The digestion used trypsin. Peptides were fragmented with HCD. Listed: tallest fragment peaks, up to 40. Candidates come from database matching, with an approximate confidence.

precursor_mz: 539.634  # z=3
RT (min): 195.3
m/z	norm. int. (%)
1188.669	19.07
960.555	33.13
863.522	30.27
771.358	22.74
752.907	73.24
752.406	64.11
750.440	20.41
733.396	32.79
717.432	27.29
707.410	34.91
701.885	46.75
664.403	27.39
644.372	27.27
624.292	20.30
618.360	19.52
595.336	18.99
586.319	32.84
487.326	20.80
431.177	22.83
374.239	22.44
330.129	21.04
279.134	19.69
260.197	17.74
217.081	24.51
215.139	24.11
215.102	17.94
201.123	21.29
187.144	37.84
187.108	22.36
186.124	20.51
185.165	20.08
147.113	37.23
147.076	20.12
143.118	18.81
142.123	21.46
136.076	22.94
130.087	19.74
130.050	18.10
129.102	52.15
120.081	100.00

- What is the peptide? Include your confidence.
  ITDVDIDKVMINLK
Match confidence: 99%
Competing matches: nothing close

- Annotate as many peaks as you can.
  147.113 -> y1; 260.197 -> y2; 374.239 -> y3; 487.326 -> y4; 618.360 -> y5; 717.432 -> y6; 960.555 -> y8; 1188.669 -> y10; 644.372 -> y11++; 701.885 -> y12++; 752.406 -> y13++; 215.139 -> b2; 129.102 -> y1-H2O; 130.087 -> y1-NH3; 586.319 -> y10-NH3++; 187.144 -> a2; 330.129 -> internal DVD; 431.177 -> internal TDVD; 752.907 -> y13++ isotope

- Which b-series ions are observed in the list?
  b2.

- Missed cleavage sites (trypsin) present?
  n = 1; after K8.

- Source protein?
  Mediator of RNA polymerase II transcription subunit 16 (MED16, Q9Y2X0), residues 587 to 600.